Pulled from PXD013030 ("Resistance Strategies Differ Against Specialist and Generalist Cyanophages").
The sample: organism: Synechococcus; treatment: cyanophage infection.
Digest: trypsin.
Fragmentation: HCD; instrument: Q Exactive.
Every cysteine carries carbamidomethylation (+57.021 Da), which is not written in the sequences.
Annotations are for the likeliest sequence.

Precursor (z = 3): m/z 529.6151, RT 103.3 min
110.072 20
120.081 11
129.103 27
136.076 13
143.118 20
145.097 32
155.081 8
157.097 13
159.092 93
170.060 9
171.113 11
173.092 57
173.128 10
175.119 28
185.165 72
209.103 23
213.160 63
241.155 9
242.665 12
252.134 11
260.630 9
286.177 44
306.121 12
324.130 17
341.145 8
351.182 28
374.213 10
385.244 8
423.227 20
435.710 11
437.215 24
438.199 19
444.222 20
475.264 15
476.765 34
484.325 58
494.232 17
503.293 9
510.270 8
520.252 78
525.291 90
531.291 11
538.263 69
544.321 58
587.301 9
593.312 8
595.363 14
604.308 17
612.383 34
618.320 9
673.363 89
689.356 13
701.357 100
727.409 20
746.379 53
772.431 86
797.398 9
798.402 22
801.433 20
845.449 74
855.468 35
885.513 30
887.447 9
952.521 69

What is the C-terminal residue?
Arginine, R.

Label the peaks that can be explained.
Imm-H (110.072), y1 (175.119), b2 (209.103), y4++ (242.665), internal PPG (252.134), b5-H2O++ (260.630), b3-H2O (306.121), b3 (324.130), internal DQP (341.145), b4 (437.215), internal PPGAD (438.199), y9++ (476.765), y4 (484.325), a5 (510.270), b5-H2O (520.252), y10++ (525.291), b5 (538.263), y5 (612.383), y6 (727.409), y8 (855.468), y9 (952.521)

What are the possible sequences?
HADLTPPGADQPIVR
Match confidence: very strong, 99%
Probably mixed in: TAIVEGLAQR (2+), giving b2 (173.092), b3 (286.177), y3 (374.213), b4 (385.244), y5 (544.321), y6 (673.363), y7 (772.431), y8 (885.513)